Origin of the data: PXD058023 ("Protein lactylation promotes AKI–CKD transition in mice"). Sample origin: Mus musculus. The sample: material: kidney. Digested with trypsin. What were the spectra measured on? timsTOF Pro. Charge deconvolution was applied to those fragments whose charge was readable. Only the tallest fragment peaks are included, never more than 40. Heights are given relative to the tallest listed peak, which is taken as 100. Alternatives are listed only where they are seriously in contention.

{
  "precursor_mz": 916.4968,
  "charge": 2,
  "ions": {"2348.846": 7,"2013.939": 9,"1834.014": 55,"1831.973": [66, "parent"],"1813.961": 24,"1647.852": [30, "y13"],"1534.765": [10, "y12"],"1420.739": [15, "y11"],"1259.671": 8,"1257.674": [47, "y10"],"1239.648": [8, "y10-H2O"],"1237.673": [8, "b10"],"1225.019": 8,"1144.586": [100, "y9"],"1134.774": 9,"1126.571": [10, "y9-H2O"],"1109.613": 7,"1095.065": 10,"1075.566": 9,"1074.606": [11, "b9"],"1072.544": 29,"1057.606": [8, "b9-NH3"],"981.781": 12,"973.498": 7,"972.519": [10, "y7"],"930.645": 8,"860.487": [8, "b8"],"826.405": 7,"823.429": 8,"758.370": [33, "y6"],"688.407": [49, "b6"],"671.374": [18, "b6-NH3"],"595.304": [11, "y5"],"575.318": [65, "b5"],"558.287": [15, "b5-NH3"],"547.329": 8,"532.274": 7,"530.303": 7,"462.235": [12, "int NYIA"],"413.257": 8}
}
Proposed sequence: AILNYIATK(+86.04)YDLYGK
Estimated confidence: highly likely
Modified residues: hydroxyisobutyrylation on K9
Elemental formula: C87H134N18O25
Monoisotopic mass: 1830.9768 Da
Intensity explained: 68%
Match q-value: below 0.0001
Neutral mass: 1830.979 Da
Stretches of unproven order: A1-I2, A7-T8, D11-K15